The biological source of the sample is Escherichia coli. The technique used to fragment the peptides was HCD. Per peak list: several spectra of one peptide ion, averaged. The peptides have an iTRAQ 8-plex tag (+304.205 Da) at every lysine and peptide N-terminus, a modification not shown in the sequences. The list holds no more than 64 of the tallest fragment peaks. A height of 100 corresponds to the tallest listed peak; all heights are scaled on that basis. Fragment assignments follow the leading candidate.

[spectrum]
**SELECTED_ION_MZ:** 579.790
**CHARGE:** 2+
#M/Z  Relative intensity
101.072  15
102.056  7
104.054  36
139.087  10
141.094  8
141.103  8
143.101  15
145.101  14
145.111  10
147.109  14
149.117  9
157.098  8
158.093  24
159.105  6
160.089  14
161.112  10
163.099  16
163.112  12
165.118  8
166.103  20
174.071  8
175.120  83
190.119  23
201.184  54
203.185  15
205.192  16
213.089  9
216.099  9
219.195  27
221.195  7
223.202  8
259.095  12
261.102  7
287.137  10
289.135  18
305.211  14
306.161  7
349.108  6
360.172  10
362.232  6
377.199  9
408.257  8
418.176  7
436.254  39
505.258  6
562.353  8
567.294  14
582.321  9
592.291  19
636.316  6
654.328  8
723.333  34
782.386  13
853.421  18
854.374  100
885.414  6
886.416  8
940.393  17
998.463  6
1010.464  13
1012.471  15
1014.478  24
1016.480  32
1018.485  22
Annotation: 175.12 y1 +R | 306.16 y2 +M | 377.20 y3 +A | 505.26 y4 +Q | 592.29 y5 +S | 723.33 y6 +M | 436.25 b1 +M | 567.29 b2 +M | 654.33 b3 +S | 782.39 b4 +Q | 853.42 b5 +A | 158.09 y1-NH3 | 289.14 y2-NH3 | 360.17 y3-NH3 | 636.32 b3-H2O | 408.26 a1 | 287.14 internal SQA | 418.18 internal MSQA | 101.07 Q immonium | 104.05 M immonium | 305.21 intact tag
What it could be:
1. MMSQAMR - firm
Formula: C39[13C]7H83N14[15N]O13S3 | Share of listed intensity explained: 38% | Bonds covered: 6 of 6 | Protein match: Protein RecA (recA, P0A7G6) | Order not fixed by the main ion series: none